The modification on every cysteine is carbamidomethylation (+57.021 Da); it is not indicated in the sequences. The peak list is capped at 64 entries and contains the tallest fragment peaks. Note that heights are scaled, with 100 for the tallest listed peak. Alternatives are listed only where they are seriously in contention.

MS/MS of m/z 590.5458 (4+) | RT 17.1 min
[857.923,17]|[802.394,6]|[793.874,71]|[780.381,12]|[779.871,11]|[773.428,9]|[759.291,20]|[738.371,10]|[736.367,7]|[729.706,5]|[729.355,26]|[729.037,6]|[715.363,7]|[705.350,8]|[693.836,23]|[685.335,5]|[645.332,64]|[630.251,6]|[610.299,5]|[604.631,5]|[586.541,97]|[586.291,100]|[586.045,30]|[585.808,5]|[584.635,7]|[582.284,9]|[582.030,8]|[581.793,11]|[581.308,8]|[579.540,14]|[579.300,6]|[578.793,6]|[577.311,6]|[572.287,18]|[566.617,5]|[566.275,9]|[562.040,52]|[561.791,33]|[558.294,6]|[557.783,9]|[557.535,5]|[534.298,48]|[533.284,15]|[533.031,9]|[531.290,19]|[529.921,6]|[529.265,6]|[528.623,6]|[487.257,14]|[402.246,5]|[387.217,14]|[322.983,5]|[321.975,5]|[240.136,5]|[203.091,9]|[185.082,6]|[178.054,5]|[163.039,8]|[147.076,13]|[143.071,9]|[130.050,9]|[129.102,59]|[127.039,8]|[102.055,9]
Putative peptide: DDRNEEKRITEAEKNERVQ
Confidence: 0.99
Other candidates: nothing close
Calculated monoisotopic mass: 2358.1524 Da | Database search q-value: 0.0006 | Species: Homo sapiens | Precursor neutral mass: 2358.154 Da | Order not shown by the fragments: R3-E5, K7-I9, T10-E11
Ions assigned: prec-NH3++++ = 586.291 | prec-NH3++++ iso1 = 586.541 | b13++ = 793.874 | y5+ = 645.332 | y18++++ iso1 = 562.040 | y13+++ = 534.298 | y18++++ = 561.791 | prec-H2O++++ = 586.045 | b12++ = 729.355 | b11++ = 693.836 | b6+ = 759.291 | y4+ = 531.290 | b14+++ = 572.287 | b14++ = 857.923 | y17++++ iso1 = 533.284 | y8++ = 487.257 | y6++ = 387.217 | y1+ = 147.076 | b18+++ = 738.371 | y6+ = 773.428 | y1-NH3+ = 130.050 | E immonium = 102.055 | y17++++ = 533.031 | b17+++ = 705.350 | b5+ = 630.251 | b9++ iso1 = 579.300 | b3-H2O++ = 185.082 | b9++ = 578.793 | y14+++ = 577.311 | b15+++ = 610.299 | y3+ = 402.246

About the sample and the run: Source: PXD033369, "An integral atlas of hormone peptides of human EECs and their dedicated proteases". Sample source (organism): Homo sapiens. Sample conditions: genotype: CPE knockout. Proteolytic digestion was not part of the sample preparation. Instrument: Orbitrap Exploris 480.